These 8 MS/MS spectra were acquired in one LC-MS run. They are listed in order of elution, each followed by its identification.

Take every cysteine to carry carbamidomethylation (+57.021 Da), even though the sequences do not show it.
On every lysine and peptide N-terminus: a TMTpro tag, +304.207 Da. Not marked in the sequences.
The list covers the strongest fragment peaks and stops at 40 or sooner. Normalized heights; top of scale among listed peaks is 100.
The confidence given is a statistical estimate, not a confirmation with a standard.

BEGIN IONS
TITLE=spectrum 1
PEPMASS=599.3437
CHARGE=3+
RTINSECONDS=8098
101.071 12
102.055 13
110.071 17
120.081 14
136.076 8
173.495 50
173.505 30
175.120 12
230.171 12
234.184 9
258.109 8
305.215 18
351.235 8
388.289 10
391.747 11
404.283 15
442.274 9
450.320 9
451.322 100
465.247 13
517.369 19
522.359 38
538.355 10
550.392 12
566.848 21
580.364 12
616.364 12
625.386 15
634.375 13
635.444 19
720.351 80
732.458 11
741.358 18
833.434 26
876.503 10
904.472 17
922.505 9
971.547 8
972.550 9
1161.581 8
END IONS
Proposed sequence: ANDDIAQEIAK
Probability correct: 90%
Other candidates: none in contention
Calculated monoisotopic mass: 1794.9973 Da | Bond coverage: 6 of 10 | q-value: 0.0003 | Taxon: Mus musculus
Peaks accounted for:
mz,ion
101.071,imm(Q)
102.055,imm(E)
305.215,whole tag
451.322,y1
522.359,y2
635.444,y3
720.351,b4
833.434,b5
904.472,b6
1161.581,b8

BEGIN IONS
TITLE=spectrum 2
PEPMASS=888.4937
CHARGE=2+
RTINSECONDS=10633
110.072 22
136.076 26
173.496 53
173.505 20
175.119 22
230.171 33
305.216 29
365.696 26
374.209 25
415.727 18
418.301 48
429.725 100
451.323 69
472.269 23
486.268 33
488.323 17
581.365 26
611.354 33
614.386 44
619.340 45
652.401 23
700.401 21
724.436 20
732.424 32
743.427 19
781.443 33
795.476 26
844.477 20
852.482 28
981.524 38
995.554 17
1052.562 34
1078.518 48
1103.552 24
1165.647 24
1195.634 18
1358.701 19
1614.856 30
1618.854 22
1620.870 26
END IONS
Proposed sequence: LYAEAEALCK
Probability correct: 99%
Other candidates: none in contention
Calculated monoisotopic mass: 1774.9785 Da | Bond coverage: 9 of 9 | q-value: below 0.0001 | Taxon: Mus musculus
Peaks accounted for:
mz,ion
136.076,imm(Y)
305.216,whole tag
418.301,b1
451.323,y1
581.365,b2
611.354,y2
652.401,b3
724.436,y3
781.443,b4
795.476,y4
852.482,b5
981.524,b6
995.554,y6
1052.562,b7
1165.647,b8
1195.634,y8
1358.701,y9

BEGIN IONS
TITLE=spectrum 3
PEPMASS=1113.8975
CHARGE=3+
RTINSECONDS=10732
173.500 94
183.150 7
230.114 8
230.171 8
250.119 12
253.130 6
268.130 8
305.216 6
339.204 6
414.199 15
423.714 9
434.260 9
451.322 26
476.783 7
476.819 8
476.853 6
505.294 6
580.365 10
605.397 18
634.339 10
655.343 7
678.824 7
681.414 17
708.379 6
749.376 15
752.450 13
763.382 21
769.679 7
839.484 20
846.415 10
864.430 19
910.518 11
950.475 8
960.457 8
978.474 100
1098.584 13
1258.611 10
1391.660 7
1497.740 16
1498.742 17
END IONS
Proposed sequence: EAEETNPSTQIQPLPAACGMASATEK
Probability correct: 99%
Other candidates: none in contention
Calculated monoisotopic mass: 3338.6620 Da | Bond coverage: 16 of 25 | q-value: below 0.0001 | Taxon: Mus musculus
Peaks accounted for:
mz,ion
230.114,internal TQ
305.216,whole tag
339.204,internal IQP
414.199,internal PSTQ
434.260,b1
451.322,y1
505.294,b2
580.365,y2
634.339,b3
655.343,internal PSTQIQ
681.414,y3
749.376,y12²⁺
752.450,y4
763.382,b4
839.484,y5
846.415,b5-H2O
864.430,b5
910.518,y6
950.475,a6
960.457,b6-H2O
978.474,b6
1098.584,y8
1258.611,y9
1391.660,b10
1497.740,y12
1498.742,y12 13C

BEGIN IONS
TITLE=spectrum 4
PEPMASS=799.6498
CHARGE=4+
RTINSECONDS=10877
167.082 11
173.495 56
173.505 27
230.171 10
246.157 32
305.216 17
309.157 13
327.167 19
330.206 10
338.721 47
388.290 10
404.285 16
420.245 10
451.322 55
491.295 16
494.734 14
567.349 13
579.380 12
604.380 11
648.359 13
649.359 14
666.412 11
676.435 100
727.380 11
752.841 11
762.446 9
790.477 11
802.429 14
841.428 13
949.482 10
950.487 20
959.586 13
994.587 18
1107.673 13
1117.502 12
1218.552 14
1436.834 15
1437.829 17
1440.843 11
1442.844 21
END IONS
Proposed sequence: VYCNM(ox)ETGQTCVFPTQPSVPQK
Probability correct: 90%
Other candidates: none in contention
Calculated monoisotopic mass: 3194.5696 Da | Bond coverage: 10 of 21 | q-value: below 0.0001 | Taxon: Mus musculus
Peaks accounted for:
mz,ion
305.216,whole tag
309.157,internal PTQ-H2O
327.167,internal PTQ
330.206,y3-NH3²⁺
338.721,y3²⁺
404.285,b1
451.322,y1
567.349,b2
579.380,y2
676.435,y3
727.380,b3
841.428,b4
959.586,y6
1117.502,b6
1218.552,b7

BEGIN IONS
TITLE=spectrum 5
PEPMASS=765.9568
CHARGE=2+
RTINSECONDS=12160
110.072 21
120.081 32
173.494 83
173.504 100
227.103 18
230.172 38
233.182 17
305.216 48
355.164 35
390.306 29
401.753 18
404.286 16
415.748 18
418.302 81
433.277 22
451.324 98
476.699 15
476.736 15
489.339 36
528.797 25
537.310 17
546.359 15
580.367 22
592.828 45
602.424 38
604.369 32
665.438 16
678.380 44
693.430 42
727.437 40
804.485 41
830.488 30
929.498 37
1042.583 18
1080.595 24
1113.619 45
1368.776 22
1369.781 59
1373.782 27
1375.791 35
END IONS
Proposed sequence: LALSDFEK
Probability correct: 99%
Other candidates: none in contention
Calculated monoisotopic mass: 1529.8950 Da | Bond coverage: 6 of 7 | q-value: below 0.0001 | Taxon: Mus musculus
Peaks accounted for:
mz,ion
120.081,imm(F)
305.216,whole tag
390.306,a1
418.302,b1
451.324,y1
489.339,b2
580.367,y2
602.424,b3
727.437,y3
804.485,b5
929.498,y5
1042.583,y6
1080.595,b7
1113.619,y7

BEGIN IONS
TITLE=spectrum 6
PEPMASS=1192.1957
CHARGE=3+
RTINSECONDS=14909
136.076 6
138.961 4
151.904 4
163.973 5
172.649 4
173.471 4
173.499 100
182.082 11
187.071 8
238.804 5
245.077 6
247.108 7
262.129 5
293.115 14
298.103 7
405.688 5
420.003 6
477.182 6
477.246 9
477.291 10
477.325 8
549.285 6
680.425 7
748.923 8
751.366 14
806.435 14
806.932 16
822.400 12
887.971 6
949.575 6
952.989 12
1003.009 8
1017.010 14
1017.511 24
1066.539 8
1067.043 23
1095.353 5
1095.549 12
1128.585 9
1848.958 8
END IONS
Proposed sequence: EDMAALEKDYEEVGADSAEGDDEGEEY
Probability correct: 90%
Other candidates: none in contention
Calculated monoisotopic mass: 3573.5598 Da | Bond coverage: 9 of 26 | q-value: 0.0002 | Taxon: Mus musculus
Peaks accounted for:
mz,ion
136.076,imm(Y)
182.082,y1
293.115,y2-H2O
549.285,b2
748.923,b8²⁺
751.366,b4
806.435,b9²⁺
806.932,b9²⁺ 13C
822.400,b5
887.971,b10²⁺
1017.010,b12²⁺
1017.511,b12²⁺ 13C
1066.539,b13²⁺

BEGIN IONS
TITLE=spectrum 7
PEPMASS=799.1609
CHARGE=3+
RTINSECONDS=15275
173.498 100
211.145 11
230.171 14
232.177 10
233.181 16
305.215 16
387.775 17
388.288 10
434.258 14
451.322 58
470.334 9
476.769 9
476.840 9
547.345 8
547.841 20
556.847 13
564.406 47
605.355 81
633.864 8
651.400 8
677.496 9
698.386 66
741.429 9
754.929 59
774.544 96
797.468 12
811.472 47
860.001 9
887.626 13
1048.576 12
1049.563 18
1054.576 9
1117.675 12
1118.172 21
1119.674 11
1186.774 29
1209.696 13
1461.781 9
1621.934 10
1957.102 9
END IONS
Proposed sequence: ELKDNGELLPILK picked at isotope +1
Probability correct: 85%
Other candidates: something unlisted (15%)
Calculated monoisotopic mass: 2393.4715 Da | Bond coverage: 9 of 12
Peaks accounted for:
mz,ion
305.215,whole tag
387.775,y4²⁺
434.258,b1
451.322,y1
547.345,b2
547.841,b4²⁺
564.406,y2
677.496,y3
774.544,y4
887.626,y5
1186.774,y8

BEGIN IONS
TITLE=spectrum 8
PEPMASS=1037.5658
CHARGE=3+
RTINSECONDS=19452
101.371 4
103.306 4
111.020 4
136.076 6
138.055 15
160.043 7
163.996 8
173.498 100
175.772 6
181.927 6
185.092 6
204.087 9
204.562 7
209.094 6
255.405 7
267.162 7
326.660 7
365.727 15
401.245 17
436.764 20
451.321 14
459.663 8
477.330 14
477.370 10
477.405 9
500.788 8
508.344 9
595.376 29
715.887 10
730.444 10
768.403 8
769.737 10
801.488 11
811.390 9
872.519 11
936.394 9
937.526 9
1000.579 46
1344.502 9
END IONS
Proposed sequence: SPQLAAQPSTYLAVAEELENVSGK
Probability correct: 90%
Other candidates: none in contention
Calculated monoisotopic mass: 3109.6792 Da | Bond coverage: 8 of 23 | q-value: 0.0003 | Taxon: Mus musculus
Peaks accounted for:
mz,ion
136.076,imm(Y)
451.321,y1
508.344,y2
595.376,y3
730.444,b4
801.488,b5
872.519,b6
937.526,y6
1000.579,b7

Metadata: Source organism: Mus musculus. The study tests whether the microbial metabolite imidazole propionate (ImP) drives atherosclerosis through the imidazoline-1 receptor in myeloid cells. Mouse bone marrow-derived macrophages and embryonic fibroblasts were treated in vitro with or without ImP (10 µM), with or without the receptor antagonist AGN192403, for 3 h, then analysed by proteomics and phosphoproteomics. The sample was digested using trypsin. Data were collected with HCD fragmentation on Orbitrap Fusion.